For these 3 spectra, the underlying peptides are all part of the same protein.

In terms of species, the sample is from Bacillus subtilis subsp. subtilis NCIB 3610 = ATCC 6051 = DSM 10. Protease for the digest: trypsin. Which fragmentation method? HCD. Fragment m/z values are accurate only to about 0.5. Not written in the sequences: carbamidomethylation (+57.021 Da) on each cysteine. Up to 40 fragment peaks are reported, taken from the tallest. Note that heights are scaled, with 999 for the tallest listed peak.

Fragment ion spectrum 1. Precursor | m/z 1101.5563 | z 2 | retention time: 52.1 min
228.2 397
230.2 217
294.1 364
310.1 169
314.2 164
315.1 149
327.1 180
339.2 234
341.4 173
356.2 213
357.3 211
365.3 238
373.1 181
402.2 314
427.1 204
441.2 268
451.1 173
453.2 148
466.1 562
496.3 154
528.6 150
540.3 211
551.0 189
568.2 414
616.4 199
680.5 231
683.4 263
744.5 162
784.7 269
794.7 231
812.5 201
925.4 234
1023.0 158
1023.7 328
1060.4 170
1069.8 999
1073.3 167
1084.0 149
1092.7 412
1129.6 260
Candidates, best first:
1. KLNLVDELGFYDDTITAM[+15.9949]K (99%)
Peak annotations:
294.1 → y(2)
365.3 → y(3)
466.1 → y(4)
680.5 → y(6)
1073.3 → y(9)
356.2 → b(3)
568.2 → b(5)
683.4 → b(6)
812.5 → b(7)
925.4 → b(8)
1129.6 → b(10)
339.2 → b(3)-NH3
451.1 → b(4)-H2O
441.2 → a(4)
540.3 → a(5)
1092.7 → p-H2O++

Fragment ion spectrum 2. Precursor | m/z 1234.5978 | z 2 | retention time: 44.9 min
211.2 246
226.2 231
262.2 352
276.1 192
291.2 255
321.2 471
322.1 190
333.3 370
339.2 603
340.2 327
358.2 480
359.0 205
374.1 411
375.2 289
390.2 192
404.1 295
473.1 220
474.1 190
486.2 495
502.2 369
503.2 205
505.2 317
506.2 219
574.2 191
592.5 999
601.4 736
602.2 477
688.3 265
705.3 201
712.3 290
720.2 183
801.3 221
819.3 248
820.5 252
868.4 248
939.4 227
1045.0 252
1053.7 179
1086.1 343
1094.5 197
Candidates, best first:
1. KPIYVSMGSMAASGGYYISTAADK (99%)
Peak annotations:
262.2 → y(2)
333.3 → y(3)
404.1 → y(4)
505.2 → y(5)
592.5 → y(6)
705.3 → y(7)
868.4 → y(8)
226.2 → b(2)
339.2 → b(3)
502.2 → b(4)
601.4 → b(5)
688.3 → b(6)
819.3 → b(7)
1094.5 → b(10)
574.2 → y(6)-H2O
321.2 → b(3)-H2O
801.3 → b(7)-H2O

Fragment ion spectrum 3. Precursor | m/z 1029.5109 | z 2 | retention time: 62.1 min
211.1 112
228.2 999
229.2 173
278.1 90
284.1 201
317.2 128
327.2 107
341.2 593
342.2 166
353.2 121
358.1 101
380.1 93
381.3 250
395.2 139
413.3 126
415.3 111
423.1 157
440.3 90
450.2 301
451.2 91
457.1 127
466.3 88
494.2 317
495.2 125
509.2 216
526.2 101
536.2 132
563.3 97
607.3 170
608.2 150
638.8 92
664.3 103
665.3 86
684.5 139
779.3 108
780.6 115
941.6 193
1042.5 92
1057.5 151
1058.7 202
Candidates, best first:
1. LNLVDELGFYDDTITAMK (99%)
Peak annotations:
278.1 → y(2)
450.2 → y(4)
563.3 → y(5)
664.3 → y(6)
1057.5 → y(9)
228.2 → b(2)
341.2 → b(3)
440.3 → b(4)
684.5 → b(6)
211.1 → b(2)-NH3
423.1 → b(4)-NH3
779.3 → y(7) or b(7)-H2O
451.2 → y(4) isotope

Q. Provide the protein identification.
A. Putative signal peptide peptidase SppA (sppA, O34525).

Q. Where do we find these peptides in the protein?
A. KPIYVSMGSMAASGGYYISTAADK (135-158), KLNLVDELGFYDDTITAMK (258-276), LNLVDELGFYDDTITAMK (259-276).

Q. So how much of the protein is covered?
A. They cover 43 of 335 residues (13%).